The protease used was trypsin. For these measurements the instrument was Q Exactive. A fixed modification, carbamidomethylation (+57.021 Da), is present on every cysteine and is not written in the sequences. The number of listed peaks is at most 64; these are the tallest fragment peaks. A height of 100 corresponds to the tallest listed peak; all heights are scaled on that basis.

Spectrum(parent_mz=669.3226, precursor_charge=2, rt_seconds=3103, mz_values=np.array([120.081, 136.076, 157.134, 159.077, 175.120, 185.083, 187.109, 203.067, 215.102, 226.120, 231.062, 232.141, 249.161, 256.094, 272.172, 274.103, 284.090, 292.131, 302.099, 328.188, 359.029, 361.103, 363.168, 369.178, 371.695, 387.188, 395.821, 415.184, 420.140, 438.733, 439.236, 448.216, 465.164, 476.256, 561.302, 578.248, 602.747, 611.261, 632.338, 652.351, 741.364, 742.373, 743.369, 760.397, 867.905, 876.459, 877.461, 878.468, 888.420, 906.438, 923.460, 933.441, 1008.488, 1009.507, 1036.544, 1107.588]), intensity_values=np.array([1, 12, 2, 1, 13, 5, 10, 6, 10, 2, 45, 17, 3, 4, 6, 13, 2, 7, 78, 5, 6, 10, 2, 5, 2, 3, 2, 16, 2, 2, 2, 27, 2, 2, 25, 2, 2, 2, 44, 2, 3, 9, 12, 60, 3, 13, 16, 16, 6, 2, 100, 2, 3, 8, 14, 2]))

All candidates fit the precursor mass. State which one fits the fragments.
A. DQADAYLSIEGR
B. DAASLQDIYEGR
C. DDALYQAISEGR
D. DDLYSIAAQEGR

C: DDALYQAISEGR. Matched b and y ions per candidate: 3 for A, 2 for B, 13 for C and 4 for D.

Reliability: 99%
Interpreted peaks:
imm. Y 136.08
y1 175.12
a2 203.07
b2 231.06
y2 232.14
a3 274.10
b3-18 284.09
int. YQ 292.13
b3 302.10
int. YQA 363.17
y7-18^2 371.70
a4 387.19
b4 415.18
y4 448.22
y5 561.30
b5 578.25
y6 632.34
y7-17 743.37
y7 760.40
y8-17 906.44
y8 923.46
y9 1036.54
y10 1107.59